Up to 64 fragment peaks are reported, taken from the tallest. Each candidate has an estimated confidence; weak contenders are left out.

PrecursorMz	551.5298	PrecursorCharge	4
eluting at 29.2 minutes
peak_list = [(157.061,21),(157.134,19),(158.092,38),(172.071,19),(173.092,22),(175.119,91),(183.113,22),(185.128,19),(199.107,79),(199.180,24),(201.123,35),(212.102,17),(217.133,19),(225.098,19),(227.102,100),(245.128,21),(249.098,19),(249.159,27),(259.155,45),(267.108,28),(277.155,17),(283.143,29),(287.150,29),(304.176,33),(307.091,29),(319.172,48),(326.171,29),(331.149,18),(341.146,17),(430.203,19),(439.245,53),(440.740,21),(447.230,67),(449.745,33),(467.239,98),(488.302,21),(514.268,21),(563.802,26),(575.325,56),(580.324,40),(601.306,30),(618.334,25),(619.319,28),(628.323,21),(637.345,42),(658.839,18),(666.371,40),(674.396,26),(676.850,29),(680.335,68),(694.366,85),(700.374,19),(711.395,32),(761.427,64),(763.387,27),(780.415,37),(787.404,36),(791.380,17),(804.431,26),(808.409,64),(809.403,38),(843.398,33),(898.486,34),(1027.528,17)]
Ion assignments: none made
Assignment: no reliable match
Neutral mass: 2202.090 Da

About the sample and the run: Protease used: trypsin. MS2 fragmentation method: HCD.